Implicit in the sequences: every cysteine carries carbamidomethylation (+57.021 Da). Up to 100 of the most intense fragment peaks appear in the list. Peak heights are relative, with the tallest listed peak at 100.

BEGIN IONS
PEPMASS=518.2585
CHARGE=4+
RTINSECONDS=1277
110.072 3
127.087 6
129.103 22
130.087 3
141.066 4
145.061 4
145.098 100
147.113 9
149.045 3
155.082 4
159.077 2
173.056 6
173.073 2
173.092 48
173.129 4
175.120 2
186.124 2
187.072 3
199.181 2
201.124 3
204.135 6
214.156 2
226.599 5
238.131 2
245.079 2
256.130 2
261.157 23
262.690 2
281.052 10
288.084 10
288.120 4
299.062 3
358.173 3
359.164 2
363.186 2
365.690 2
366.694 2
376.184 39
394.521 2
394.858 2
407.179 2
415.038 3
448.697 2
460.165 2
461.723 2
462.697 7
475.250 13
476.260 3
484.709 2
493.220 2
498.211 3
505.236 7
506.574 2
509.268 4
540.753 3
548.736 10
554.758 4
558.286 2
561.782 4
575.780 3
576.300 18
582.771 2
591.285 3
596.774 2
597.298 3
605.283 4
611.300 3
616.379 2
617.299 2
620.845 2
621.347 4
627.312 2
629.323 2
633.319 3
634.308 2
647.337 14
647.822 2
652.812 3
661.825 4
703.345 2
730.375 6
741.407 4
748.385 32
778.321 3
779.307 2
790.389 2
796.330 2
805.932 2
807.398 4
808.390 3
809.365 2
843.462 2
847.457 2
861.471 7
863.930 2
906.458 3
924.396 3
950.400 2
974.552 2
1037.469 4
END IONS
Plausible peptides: {"TADGDEGGKHQLITATVN[+0.9840]GGK": 0.99}
Elemental formula: C85H140N26O34
Share of listed intensity explained: 74%
Bond coverage: 15 of 20
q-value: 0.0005
Precursor neutral mass: 2069.005 Da
Order taken from the database: T1-A2, G4-D5, G7-H10
Fragment assignments:
a(2) 145.10
b(2) 173.09
y(4) 376.18
y(8) 748.39
y(3) 261.16
y(1)-H2O 129.10
y(6) 576.30
y(7) 647.34
y(5) 475.25
b(11) 2+ 548.74
int. DGD 288.08
y(1) 147.11
y(9) 861.47
y(2) 204.14
y(8)-H2O 730.38
int. DG 173.06
y(15) 2+ 741.41
b(2)-H2O 155.08
b(13) 2+ 661.83
b(12) 2+ 605.28
int. TV-CO 173.13
b(3) 288.12
int. DG-CO 145.06
y(1)-NH3 130.09
Imm-H 110.07
y(4)-H2O 358.17
y(19) 3+ 633.32
int. TV 201.12
int. AD 187.07
b(13)-H2O 2+ 652.81
b(14)-H2O 2+ 703.35
b(5) 460.17
y(7)-H2O 629.32
y(16) 2+ 805.93
b(12)-NH3 2+ 596.77
b(9)-H2O 2+ 407.18
y(2)-H2O 186.12
int. DE 245.08
b(10) 2+ 484.71
y(10) 974.55
int. AD-CO 159.08
y(6)-H2O 558.29
y(5) 2+ 238.13
b(10)-H2O 950.40
y(8)-H2O 2+ 365.69
y(9)-H2O 843.46

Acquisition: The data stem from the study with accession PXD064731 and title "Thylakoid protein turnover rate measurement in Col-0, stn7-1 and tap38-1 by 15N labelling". The sample was taken from Arabidopsis thaliana. Sample conditions: strain: Col-0; genotype: wild type; treatment: 15N metabolic labelling. Enzymatic digestion was performed using trypsin. Fragment spectra were generated by HCD and measured on Orbitrap Exploris 240.